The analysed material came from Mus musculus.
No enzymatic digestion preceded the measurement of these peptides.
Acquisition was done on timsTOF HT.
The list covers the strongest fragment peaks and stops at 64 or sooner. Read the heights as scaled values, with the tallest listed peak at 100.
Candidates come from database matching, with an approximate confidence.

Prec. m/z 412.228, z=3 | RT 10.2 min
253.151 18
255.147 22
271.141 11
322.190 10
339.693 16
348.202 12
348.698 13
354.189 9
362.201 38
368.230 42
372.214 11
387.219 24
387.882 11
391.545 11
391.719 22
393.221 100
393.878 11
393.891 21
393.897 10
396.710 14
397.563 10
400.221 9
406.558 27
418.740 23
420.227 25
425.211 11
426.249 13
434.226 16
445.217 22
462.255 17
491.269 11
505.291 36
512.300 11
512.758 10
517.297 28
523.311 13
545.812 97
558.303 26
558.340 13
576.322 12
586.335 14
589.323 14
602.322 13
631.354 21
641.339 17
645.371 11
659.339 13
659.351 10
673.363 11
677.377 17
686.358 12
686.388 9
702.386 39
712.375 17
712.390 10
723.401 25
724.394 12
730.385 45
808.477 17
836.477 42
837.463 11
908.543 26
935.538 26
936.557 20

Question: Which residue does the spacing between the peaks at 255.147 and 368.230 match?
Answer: A residue mass of 113.084, that of leucine or isoleucine (L/I), matches the observed gap of 113.083.

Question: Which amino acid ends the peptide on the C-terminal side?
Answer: Histidine, i.e. H.

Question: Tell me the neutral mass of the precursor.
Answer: Neutral mass = 3 × (m/z − 1.00728) = 1233.662 Da.

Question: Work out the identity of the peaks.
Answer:
ion	m/z
y2	255.147
y3	368.230
y4	505.291
y4^2	253.151
y5	576.322
y6	677.377
y9^2	517.297
y10^2	545.812
y11^2	589.323
y11^3	393.221
b5	445.217
b6	558.303
b7	659.351
b8	730.385
b9^2	434.226
b6-17^2	271.141
b7-18	641.339
b8-18	712.375
a7	631.354
precursor-17^3	406.558
int(AHL)	322.190

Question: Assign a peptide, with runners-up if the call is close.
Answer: GSGSRITAHLVH
Conf.: near certain, 99%